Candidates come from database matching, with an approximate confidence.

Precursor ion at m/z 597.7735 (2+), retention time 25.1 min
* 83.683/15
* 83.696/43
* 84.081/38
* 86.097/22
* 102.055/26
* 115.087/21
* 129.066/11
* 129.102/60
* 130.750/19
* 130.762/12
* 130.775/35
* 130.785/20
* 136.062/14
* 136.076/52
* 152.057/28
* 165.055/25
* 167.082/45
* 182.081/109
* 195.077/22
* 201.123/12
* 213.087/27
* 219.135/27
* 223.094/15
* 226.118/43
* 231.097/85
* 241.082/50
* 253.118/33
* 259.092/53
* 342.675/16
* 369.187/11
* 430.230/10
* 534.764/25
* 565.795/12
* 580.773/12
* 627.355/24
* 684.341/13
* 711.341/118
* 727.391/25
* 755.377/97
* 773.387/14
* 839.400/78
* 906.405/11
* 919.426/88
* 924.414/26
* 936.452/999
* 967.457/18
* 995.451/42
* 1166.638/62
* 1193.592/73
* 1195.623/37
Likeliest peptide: EEPQNRTSAY
ID confidence: 0.99
Mods: none
Calculated mass: 1193.5313 Da
Error: +1.0 ppm
Intensity explained: 65%
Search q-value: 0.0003
Taxon: Homo sapiens
Order taken from the database: N5-S8
Annotation: a1 = 102.06; imm(Y) = 136.08; y1 = 182.08; internal PQ = 226.12; a2 = 231.10; b2-18 = 241.08; y2 = 253.12; b2 = 259.09; internal PQNRTS = 684.34; y6 = 711.34; y7 = 839.40; y8-17 = 919.43; b8-18 = 924.41; y8 = 936.45; b9-18 = 995.45

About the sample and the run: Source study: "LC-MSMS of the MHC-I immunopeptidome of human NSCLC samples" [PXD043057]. The sample was taken from Homo sapiens. Conditions of this sample: material: lung tumor tissue; clinical group: non-small cell lung carcinoma; extract: MHC class I immunoprecipitation (W6/32), eluted peptides. No enzymatic digestion preceded the measurement of these peptides. Instrument for these spectra: orbitrap.